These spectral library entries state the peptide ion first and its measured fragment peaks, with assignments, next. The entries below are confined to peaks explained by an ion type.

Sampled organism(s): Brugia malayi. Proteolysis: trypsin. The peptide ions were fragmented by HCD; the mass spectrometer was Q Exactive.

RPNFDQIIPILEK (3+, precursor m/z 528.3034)
BEGIN PEAKS
101.071: 0.17 immonium Q
112.087: 0.09 immonium R-NH3
120.080: 1.00 immonium F
129.102: 0.36 y1-H2O+
130.086: 0.21 y1-NH3+
147.112: 0.36 y1+
183.148: 0.73 internal IP-CO
211.143: 0.66 internal IP
215.138: 0.17 internal LE-CO
237.134: 0.10 b2-NH3+
243.133: 0.13 internal LE
254.159: 0.13 b2+
258.144: 0.18 y2-H2O+
276.154: 0.15 y2+
324.226: 0.25 internal IIP
368.203: 0.14 b3+
389.238: 0.33 y3+
453.268: 0.13 internal PILE
599.373: 0.90 y5+
613.270: 0.15 b5-NH3+
630.296: 0.76 b5+
712.455: 0.27 y6+
730.358: 0.10 a6+
758.355: 0.72 b6+
843.441: 0.18 a7+
871.439: 0.48 b7+
END PEAKS
Certainty: 0.99

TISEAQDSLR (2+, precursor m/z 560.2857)
BEGIN PEAKS
101.071: 0.17 immonium Q
102.055: 0.04 immonium E
158.092: 0.05 y1-NH3+
173.128: 0.07 internal IS-CO
175.119: 0.18 y1+
187.144: 1.00 a2+
189.086: 0.08 internal SE-CO
200.102: 0.03 internal AQ
201.123: 0.04 internal IS
215.138: 0.15 b2+
217.081: 0.11 internal SE
375.234: 0.14 y3+
490.260: 0.05 y4+
618.318: 0.08 y5+
689.355: 0.16 y6+
818.397: 0.07 y7+
905.430: 0.62 y8+
END PEAKS
Certainty: 0.99

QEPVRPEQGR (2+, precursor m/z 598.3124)
BEGIN PEAKS
101.071: 0.26 a1+
112.087: 0.34 immonium R-NH3
158.092: 0.34 y1-NH3+
175.119: 0.50 y1+
230.113: 0.39 a2+
240.097: 0.35 b2-H2O+
241.082: 0.15 b2-NH3+
258.108: 0.20 b2+
355.161: 0.14 b3+
360.198: 0.43 y3+
461.248: 0.15 y8-NH3++
469.761: 0.84 y8++
586.293: 0.78 y5+
589.306: 0.61 precursor-H2O++
589.800: 1.00 precursor-NH3++
725.367: 0.15 y6-NH3+
921.488: 0.36 y8-NH3+
END PEAKS
Certainty: 0.99